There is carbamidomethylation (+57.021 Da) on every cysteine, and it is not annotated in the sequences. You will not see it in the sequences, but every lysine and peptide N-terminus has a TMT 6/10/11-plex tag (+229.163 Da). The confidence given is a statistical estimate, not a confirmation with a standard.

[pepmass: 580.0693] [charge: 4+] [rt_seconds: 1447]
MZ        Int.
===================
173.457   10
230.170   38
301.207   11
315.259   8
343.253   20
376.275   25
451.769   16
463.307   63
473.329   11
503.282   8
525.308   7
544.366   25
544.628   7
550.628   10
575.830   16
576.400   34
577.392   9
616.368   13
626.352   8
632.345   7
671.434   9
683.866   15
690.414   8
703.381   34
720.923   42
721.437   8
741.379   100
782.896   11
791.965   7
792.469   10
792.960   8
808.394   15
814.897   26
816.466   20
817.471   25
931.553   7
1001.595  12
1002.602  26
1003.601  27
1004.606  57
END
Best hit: KEADFTTDDM(+15.99)ILSK
Est. probability: 99%
Molecular formula: C93[13C]12H172N19[15N]3O33S | Monoisotopic mass: 2316.2491 Da | Mass error: -0.5 ppm | Order not fixed by the main ion series: K1-D4
Explained peaks:
741.379 → b9++
463.307 → y2
230.170 → whole tag
814.897 → b10++
376.275 → y1
575.830 → b6++
451.769 → b4++
683.866 → b8++
626.352 → b7++
525.308 → b5++

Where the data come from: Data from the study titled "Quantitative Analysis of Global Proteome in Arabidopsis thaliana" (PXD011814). The sample was sourced from Arabidopsis thaliana. Experimental condition: material: seedling. Proteolysis: trypsin. Spectra were recorded on Q Exactive using HCD fragmentation.